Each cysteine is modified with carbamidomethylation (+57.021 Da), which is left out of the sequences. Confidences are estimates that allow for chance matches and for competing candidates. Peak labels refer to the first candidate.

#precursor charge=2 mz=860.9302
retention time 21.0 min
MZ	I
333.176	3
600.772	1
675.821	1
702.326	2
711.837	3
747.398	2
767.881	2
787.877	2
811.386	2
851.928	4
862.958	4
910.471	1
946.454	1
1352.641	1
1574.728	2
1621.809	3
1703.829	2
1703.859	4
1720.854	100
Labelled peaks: 333.176 (y3); 747.398 (y7); 910.471 (y8); 675.821 (y12^2+); 767.881 (y14^2+); 1621.809 (y15); 811.386 (b8); 1574.728 (b15); 787.877 (b15^2+); 702.326 (y13-18^2+); 851.928 (precursor-18^2+); 1720.854 (precursor)
Sequence: VSLATSDHYTNAKGEK
Estimated confidence: fairly high, 90%
Modified residues: none; Chemical formula: C73H117N21O27; Precursor error: +1.8 ppm; Bond coverage: 7 of 15; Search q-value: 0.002; Source protein: Single-stranded DNA-binding protein (ssb, A0A3M7TI54); Protein positions: 31-46; Taxon: Chryseobacterium nematophagum; Neutral mass: 1719.846 Da; Specificity: one end was not made by the enzyme

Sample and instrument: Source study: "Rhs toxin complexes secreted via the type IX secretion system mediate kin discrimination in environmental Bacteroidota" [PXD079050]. Derived from Chryseobacterium nematophagum. Recorded for this sample: material: culture supernatant (secreted proteins); time: overnight culture; extract: TCA precipitation. Proteins were cut into peptides with trypsin. The peptides were measured on timsTOF HT.